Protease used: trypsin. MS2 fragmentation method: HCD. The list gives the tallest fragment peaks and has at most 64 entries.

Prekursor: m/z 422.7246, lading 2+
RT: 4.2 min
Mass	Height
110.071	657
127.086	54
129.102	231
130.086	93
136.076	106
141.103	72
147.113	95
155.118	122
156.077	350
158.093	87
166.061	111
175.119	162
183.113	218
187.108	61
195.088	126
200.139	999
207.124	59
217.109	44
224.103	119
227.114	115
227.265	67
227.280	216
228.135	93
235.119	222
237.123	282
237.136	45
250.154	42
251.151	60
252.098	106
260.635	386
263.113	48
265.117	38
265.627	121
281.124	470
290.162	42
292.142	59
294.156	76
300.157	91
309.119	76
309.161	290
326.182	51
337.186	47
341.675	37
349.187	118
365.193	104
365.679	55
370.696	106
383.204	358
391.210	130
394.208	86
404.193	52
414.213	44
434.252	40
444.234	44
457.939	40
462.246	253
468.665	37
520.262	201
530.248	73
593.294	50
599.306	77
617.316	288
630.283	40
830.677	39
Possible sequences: {"NLPHGVAH": "99%"}
Calculated mass: 843.4351 Da | Bond coverage: 6 of 7 | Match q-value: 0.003 | Cleavage: one end was not made by the enzyme | Order taken from the database: N1-L2
Labelled peaks: a2 (200.139), Imm-H (110.071), y5^2 (260.635), y4 (383.204), y1 (156.077), y6^2 (309.161), y6 (617.316), b4 (462.246), int. PH (235.119), y5 (520.262), int. PHGV (391.210), int. HG (195.088), y2 (227.114), y4-H2O (365.193), b2 (228.135), int. HGV (294.156), int. PHG (292.142), int. PH-CO (207.124), y3 (326.182), b4-H2O (444.234), prec-NH3^2 (414.213), a4 (434.252)